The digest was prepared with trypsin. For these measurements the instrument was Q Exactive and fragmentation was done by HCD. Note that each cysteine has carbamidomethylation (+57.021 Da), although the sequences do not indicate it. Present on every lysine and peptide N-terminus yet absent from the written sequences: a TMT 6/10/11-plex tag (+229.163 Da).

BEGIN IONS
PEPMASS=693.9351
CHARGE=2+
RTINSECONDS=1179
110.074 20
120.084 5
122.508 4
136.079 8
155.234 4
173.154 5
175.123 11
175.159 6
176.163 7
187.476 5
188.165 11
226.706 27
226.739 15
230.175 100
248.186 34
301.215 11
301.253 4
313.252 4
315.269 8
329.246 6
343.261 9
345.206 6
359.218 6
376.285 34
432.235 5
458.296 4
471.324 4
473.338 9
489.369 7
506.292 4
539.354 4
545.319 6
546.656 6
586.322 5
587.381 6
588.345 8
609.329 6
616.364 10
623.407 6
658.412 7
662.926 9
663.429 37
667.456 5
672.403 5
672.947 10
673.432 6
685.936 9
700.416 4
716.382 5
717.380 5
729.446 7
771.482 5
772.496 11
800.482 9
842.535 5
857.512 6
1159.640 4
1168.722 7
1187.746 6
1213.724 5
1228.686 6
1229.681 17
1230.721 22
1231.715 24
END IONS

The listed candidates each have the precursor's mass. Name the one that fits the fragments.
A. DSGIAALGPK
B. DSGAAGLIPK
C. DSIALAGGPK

(C)
Matching the b and y ions to the spectrum gives 5 for A, 4 for B and 13 for C.

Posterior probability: 99%
Ion assignments: 230.175 whole tag, 376.285 y1, 772.496 a6, 616.364 b4, 800.482 b6, 473.338 y2, 658.412 y5, 729.446 b5, 587.381 y4, 345.206 b1, 545.319 b3, 857.512 b7, 842.535 y7, 432.235 b2, 771.482 y6